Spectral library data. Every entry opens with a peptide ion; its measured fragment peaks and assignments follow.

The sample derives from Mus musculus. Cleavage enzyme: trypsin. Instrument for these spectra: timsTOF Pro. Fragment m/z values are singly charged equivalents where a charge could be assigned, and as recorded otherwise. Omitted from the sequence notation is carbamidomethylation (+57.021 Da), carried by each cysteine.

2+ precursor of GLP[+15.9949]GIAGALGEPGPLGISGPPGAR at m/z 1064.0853
256.161/4 [a3]
284.159/5 [b3]
313.185/3 [int(IAGA)]
355.198/5 [int(P[+15.9949]GIA)]
412.212/4
417.174/4
426.263/6
429.243/5
450.205/5
454.260/16 [b5]
483.259/10 [int(P[+15.9949]GIAGA)]
497.280/8 [y5]
499.250/6
515.242/4
525.301/19 [b6]
543.235/5
551.318/4
552.243/5
554.306/9 [y6]
588.332/5 [y13(2+)]
596.335/8
625.366/5 [a8]
641.334/19 [y7]
653.362/31 [b8]
692.320/6
694.347/4
726.347/3
739.454/8
754.423/6 [y8]
766.444/25 [b9]
782.410/6
783.405/8
791.363/3
792.406/5
795.469/4 [a10]
811.440/8 [y9]
823.461/8 [b10]
837.954/5
924.516/4 [y10]
952.510/30 [b11]
954.538/3
980.884/3
1010.423/8
1016.001/4
1019.496/33
1055.067/3 [p-18(2+)]
1056.476/3
1109.494/5
1110.513/3
1118.561/8
1152.774/3
1156.228/5
1175.653/78 [y13]
1243.602/4
1246.629/6
1305.723/4
1358.684/8
1361.721/18 [y15]
1364.723/4
1602.862/3 [y18]
1957.052/100 [y22]
1961.054/9
2005.864/5
2127.163/90 [p]
Certainty: fairly confident

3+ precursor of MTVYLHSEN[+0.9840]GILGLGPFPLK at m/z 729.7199
274.154/6
332.167/7 [b3]
351.119/5
357.246/12 [y3]
364.179/6 [b6-18(2+)]
386.242/8 [y7(2+)]
401.248/5
471.793/6
489.208/5
496.233/5
507.265/6
511.342/6
553.227/5
560.262/6
567.242/5 [b10(2+)]
601.292/13
601.366/15 [y5]
601.640/5
610.288/7
620.993/5
624.786/9
636.787/6
643.822/5
658.391/97 [y6]
667.750/6
678.920/6
700.340/8 [b13-17(2+)]
707.022/7
712.864/5
723.406/8
723.718/7 [p-18(3+)]
745.358/9 [b6]
764.935/6
771.474/23 [y7]
774.827/5
787.350/7
791.420/6
812.447/5
818.972/6
828.496/100 [y8]
847.972/6
862.989/6
894.371/6
916.399/6
919.992/7 [y17-17(2+)]
941.576/27 [y9]
942.596/11
945.517/5
977.990/5
978.534/8
980.041/5
1014.480/7
1030.057/8
1030.460/7
1039.021/5
1106.513/5
1111.665/5
1133.493/42 [b10]
1246.570/15 [b11]
1249.599/5
1579.868/13 [y15]
1855.981/20 [y17]
2056.138/39 [y19]
2171.041/6
Certainty: fairly confident